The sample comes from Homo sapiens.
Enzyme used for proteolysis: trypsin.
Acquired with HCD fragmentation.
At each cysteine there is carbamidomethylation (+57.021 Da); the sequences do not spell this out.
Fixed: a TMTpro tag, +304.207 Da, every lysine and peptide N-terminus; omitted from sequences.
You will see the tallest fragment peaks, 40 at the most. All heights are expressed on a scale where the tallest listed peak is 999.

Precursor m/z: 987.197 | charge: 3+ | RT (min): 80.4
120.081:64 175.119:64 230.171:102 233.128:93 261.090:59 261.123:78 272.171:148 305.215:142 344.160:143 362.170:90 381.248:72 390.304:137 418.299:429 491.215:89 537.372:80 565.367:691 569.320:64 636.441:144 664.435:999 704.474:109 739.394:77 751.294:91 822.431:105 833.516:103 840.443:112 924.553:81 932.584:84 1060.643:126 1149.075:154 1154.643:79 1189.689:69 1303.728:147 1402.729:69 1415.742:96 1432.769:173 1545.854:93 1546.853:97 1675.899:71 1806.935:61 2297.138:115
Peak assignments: 664.435: b3, 565.367: b2, 418.299: b1, 1432.769: y9, 272.171: y2, 1303.728: y8, 636.441: a3, 344.160: internal PYT-H2O, 305.215: whole tag, 390.304: a1, 1060.643: y6, 704.474: y3, 833.516: y4, 1546.853: y10 isotope, 1415.742: y9-NH3, 233.128: internal PY-CO, 1545.854: y10, 751.294: internal PYTEME, 362.170: internal PYT, 491.215: internal PYTE, 932.584: y5, 924.553: b5, 537.372: a2, 1154.643: b7, 261.123: internal PY, 1189.689: y7, 175.119: y1, 120.081: F immonium, 261.090: internal EM
Best match: LFVPYTEMEIENEQVEKPR
Match probability: 0.99
Close rivals: none
Intensity explained: 83% | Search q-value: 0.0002 | Organism: Homo sapiens | Neutral mass: 2958.569 Da